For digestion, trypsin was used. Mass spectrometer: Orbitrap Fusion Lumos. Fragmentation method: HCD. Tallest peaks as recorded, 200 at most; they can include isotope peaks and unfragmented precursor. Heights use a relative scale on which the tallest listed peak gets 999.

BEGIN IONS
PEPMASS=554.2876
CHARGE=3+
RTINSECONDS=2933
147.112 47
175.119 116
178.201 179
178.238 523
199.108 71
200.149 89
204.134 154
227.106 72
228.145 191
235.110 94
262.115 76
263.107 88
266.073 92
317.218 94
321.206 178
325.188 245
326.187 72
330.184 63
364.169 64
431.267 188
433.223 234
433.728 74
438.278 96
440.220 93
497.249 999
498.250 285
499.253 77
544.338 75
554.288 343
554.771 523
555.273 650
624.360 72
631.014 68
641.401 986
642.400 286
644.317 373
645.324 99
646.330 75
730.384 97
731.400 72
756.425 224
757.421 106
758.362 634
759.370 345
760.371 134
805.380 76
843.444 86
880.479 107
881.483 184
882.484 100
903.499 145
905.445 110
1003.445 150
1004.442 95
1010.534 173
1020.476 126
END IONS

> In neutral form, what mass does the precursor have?
From (m/z − 1.00728) × 3 we get 1659.841 Da.

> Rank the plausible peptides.
RAPGDFNFDPLNLGK
Conf.: 0.99
Could also be: none

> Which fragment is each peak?
147.11 → y1
200.15 → a2
204.13 → y2
228.15 → b2
317.22 → y3
321.21 → y6^2
325.19 → int(PLN)
431.27 → y4
497.25 → b5
498.25 → b5+i
499.25 → b5+2i
544.34 → y5
554.29 → precursor^3
624.36 → y6-17
641.40 → y6
642.40 → y6+i
644.32 → b6
645.32 → b6+i
646.33 → b6+2i
756.43 → y7
758.36 → b7
759.37 → b7+i
760.37 → b7+2i
903.50 → y8
905.45 → b8
1003.45 → b9-17
1004.44 → b9-17+i
1020.48 → b9